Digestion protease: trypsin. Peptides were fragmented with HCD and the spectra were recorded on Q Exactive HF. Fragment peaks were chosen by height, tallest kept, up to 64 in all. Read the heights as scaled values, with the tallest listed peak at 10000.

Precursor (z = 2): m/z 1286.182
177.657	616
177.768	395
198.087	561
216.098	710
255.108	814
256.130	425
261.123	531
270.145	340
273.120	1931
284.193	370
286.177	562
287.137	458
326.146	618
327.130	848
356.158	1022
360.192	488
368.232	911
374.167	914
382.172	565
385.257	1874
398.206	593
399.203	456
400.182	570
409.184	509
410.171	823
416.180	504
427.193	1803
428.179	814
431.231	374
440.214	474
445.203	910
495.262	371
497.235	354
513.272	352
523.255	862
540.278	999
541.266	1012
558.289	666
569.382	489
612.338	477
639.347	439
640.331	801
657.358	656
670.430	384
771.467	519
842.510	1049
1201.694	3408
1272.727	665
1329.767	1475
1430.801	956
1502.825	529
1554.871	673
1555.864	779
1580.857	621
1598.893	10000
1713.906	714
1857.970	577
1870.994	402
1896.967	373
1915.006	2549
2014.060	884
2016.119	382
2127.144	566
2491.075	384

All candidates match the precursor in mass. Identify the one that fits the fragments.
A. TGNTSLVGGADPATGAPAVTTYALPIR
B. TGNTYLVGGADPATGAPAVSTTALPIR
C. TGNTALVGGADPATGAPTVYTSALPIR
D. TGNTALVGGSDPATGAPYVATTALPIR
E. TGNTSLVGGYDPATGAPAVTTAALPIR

Answer: D (TGNTALVGGSDPATGAPYVATTALPIR).

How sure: 99%
Fragment annotation: internal NT-H2O at 198.087, internal NT at 216.098, b3-H2O at 255.108, internal PY at 261.123, internal PAT at 270.145, b3 at 273.120, internal TAL at 286.177, internal NTA at 287.137, b4-H2O at 356.158, internal PYV at 360.192, y3-NH3 at 368.232, b4 at 374.167, y3 at 385.257, internal PATGA at 398.206, b5-H2O at 427.193, b5-NH3 at 428.179, internal APYV at 431.231, b5 at 445.203, b6-H2O at 540.278, b6-NH3 at 541.266, b6 at 558.289, y5 at 569.382, b7-H2O at 639.347, b7-NH3 at 640.331, b7 at 657.358, y6 at 670.430, y7 at 771.467, y8 at 842.510, y11 at 1201.694, y12 at 1272.727, y13 at 1329.767, y14 at 1430.801, y16 at 1598.893, y17 at 1713.906, y19 at 1857.970, y20-H2O at 1896.967, y20 at 1915.006, y21 at 2014.060, y22 at 2127.144